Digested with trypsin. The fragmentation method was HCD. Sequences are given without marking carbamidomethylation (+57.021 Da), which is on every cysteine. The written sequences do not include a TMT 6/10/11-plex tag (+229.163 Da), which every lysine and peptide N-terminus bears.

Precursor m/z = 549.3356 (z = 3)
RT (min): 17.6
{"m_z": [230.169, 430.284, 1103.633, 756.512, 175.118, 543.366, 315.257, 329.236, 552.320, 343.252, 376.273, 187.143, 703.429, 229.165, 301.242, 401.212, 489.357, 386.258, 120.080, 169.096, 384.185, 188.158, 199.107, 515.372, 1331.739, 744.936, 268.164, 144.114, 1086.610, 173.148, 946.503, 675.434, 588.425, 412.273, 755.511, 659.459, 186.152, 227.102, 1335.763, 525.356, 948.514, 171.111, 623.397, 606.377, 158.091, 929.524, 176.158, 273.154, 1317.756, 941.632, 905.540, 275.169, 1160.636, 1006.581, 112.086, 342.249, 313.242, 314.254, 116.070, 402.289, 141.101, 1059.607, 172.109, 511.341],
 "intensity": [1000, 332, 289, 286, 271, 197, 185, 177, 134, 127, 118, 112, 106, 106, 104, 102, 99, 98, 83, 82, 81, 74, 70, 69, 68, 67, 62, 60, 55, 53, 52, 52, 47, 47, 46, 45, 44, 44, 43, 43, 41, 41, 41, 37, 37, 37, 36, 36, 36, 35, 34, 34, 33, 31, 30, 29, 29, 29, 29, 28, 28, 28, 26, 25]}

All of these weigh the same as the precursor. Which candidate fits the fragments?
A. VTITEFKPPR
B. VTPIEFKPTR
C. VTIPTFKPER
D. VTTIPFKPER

Option C, VTIPTFKPER.

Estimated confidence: almost certain, 99%
Peak identities: [(112.09, "immonium R-NH3"), (120.08, "immonium F"), (158.09, "y1-NH3"), (175.12, "y1"), (230.17, "tag ion"), (301.24, "a1"), (329.24, "b1"), (384.19, "y3-NH3"), (401.21, "y3"), (402.29, "a2"), (412.27, "b2-H2O"), (430.28, "b2"), (515.37, "a3"), (525.36, "b3-H2O"), (543.37, "b3"), (552.32, "y7^2"), (606.38, "int TFK"), (623.40, "b7^2"), (703.43, "int PTFK"), (905.54, "y5"), (929.52, "int PTFKPE"), (1006.58, "y6"), (1086.61, "y7-NH3"), (1103.63, "y7"), (1317.76, "y9")]